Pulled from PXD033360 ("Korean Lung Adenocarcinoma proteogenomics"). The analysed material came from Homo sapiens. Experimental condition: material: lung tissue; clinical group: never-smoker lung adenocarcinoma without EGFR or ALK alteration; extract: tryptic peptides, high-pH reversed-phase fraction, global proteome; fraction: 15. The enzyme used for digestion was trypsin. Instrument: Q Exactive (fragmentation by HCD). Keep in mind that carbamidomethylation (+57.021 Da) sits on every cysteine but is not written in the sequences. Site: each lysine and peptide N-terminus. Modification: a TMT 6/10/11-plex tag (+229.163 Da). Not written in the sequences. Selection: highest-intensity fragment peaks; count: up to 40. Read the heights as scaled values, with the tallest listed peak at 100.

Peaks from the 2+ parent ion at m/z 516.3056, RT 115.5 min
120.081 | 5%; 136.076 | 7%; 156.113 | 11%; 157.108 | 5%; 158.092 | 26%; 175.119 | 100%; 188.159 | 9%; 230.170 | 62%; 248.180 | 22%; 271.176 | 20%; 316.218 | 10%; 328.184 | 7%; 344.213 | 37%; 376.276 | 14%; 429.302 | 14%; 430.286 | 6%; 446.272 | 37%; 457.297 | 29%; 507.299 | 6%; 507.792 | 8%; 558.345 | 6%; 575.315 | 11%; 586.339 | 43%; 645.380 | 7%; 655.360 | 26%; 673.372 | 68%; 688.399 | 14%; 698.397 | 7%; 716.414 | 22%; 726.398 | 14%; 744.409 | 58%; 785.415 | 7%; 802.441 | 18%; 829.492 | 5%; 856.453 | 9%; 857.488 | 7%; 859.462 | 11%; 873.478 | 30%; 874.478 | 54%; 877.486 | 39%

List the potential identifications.
#1 NLESALR (prob. 0.99)

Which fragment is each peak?
y1 = 175.119, b4 = 673.372, cleaved tag = 230.170, b5 = 744.409, b3 = 586.339, b1 = 344.213, y4 = 446.272, b2 = 457.297, y1-NH3 = 158.092, b4-H2O = 655.360, a5 = 716.414, y2-NH3 = 271.176, a2 = 429.302, y6 = 688.399, b5-H2O = 726.398, y5 = 575.315, a1 = 316.218, prec-NH3++ = 507.792, a4 = 645.380, b6 = 857.488, a3 = 558.345, prec-H2O++ = 507.299, a6 = 829.492, y1-H2O = 157.108

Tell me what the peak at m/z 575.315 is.
m/z: 575.315 | Ion: y5 | Description: the last 5 residues (ESALR), charge 1+